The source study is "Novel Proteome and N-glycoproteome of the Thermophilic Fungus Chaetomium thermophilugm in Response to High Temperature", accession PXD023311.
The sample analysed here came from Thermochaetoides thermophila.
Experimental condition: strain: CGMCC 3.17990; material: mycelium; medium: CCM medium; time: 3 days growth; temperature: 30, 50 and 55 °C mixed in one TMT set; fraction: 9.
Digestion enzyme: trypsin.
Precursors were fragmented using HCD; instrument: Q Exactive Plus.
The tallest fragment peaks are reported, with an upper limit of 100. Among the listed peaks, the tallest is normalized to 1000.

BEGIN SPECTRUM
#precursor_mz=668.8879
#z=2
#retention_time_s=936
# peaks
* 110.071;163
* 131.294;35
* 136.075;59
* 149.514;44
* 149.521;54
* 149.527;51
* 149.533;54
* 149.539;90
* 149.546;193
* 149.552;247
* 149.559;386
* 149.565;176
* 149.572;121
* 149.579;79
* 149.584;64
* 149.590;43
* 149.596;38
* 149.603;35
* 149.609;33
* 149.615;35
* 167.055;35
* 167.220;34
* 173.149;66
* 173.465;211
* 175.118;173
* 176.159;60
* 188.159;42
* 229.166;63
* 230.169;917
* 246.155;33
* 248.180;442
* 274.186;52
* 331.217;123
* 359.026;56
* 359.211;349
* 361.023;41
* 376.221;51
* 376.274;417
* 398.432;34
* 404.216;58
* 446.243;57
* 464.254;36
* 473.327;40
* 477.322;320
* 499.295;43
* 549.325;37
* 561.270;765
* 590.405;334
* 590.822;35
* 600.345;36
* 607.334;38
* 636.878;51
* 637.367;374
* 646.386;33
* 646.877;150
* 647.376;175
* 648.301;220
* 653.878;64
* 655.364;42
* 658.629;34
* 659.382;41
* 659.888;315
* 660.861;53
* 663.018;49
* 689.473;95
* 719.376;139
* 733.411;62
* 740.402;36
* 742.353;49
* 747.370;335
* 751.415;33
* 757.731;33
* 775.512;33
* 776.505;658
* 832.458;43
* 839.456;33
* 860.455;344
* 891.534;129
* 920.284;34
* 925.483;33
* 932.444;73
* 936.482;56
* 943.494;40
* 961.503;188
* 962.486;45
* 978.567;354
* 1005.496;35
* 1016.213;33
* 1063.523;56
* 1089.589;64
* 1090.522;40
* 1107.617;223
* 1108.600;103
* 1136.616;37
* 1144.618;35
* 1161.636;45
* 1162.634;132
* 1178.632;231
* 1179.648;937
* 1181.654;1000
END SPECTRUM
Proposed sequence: [TMT6plex]-ESDSVLTK[TMT6plex] 99%
Modifications: a TMT 6/10/11-plex tag on the N-terminus and a TMT 6/10/11-plex tag on K8; Molecular formula: C52[13C]8H103N11[15N]2O20; Theoretical neutral mass: 1335.7651 Da; Error: -2.9 ppm; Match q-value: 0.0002; Protein: GYF domain-containing protein (CTHT_0006180, G0RYC3); Taxon: Chaetomium thermophilum; Measured neutral mass: 1335.761 Da; Order not shown by the fragments: none
Fragment annotation:
- 230.169: whole tag
- 561.270: b3
- 776.505: y5
- 376.274: y1
- 978.567: y7
- 359.211: b1
- 860.455: b6
- 747.370: b5
- 590.405: y3
- 477.322: y2
- 659.888: precursor-H2O++
- 648.301: b4
- 961.503: b7
- 719.376: a5
- 891.534: y6
- 331.217: a1
- 689.473: y4
- 446.243: b2
- 832.458: a6
- 943.494: b7-H2O